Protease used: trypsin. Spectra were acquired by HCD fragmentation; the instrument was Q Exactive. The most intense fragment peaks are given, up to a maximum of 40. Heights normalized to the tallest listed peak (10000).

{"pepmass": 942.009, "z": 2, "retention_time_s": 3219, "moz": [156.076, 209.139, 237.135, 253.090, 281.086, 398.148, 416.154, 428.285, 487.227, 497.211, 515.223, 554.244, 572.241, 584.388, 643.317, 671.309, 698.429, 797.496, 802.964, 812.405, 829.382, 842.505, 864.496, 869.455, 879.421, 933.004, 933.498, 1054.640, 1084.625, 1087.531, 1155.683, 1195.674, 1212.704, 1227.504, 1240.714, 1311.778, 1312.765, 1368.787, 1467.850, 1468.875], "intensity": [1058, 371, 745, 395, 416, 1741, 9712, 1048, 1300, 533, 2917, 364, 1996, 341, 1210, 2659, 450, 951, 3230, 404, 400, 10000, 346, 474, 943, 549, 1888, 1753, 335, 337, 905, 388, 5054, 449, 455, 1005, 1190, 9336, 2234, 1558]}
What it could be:
- YDHVGVGTGTVVNRPAIK: 0.99
Calculated monoisotopic mass: 1882.0061 Da
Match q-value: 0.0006
Peak labels: 209.14 = internal HV-CO, 237.14 = internal HV, 253.09 = internal DH, 398.15 = b3-H2O, 416.15 = b3, 428.29 = y4, 487.23 = a4, 497.21 = b4-H2O, 515.22 = b4, 572.24 = b5, 584.39 = y5, 643.32 = a6, 671.31 = b6, 698.43 = y6, 797.50 = y7, 802.96 = y16++, 812.41 = b16++, 829.38 = b8, 933.00 = p-H2O++, 933.50 = p-NH3++, 1054.64 = y10, 1155.68 = y11, 1195.67 = y12-NH3, 1212.70 = y12, 1311.78 = y13, 1368.79 = y14, 1467.85 = y15